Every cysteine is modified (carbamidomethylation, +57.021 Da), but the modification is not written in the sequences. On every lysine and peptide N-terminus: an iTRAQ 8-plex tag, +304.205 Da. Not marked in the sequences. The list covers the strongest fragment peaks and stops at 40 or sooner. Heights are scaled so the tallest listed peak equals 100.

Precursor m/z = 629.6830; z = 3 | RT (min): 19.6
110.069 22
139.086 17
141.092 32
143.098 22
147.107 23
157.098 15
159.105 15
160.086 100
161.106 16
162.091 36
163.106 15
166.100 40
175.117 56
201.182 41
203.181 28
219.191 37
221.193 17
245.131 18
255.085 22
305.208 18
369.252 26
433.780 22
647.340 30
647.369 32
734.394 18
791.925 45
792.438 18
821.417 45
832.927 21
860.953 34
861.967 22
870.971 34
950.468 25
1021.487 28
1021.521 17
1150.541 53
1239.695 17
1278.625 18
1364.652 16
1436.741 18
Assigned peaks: [(175.117, "y_1"), (647.340, "y_5"), (734.394, "y_6"), (821.417, "y_7"), (950.468, "y_8"), (1021.487, "y_9"), (1150.541, "y_10"), (433.780, "b_2^2"), (792.438, "b_9^2")]
Best match: KEAESSPFVER (near certain)
Modifications: only the fixed ones
Elemental formula: C69[13C]14H135N21[15N]2O26
Matched intensity: 26%
Cleavages seen: 8 of 10
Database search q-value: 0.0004
Precursor neutral mass: 1886.027 Da

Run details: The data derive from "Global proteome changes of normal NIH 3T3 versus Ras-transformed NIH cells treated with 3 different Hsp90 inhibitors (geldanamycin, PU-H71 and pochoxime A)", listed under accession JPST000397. The sample was obtained from Mus musculus. Sample conditions: material: cultured fibroblast cells; time: 24 h treatment; medium: DMEM with 10% fetal bovine serum; mixed in run: normal NIH-3T3 and Ras-transformed NIH-3T3 cells treated with vehicle (DMSO), geldanamycin, PU-H71 or pochoxime A. The digest was prepared with trypsin. Which instrument? TripleTOF 5600.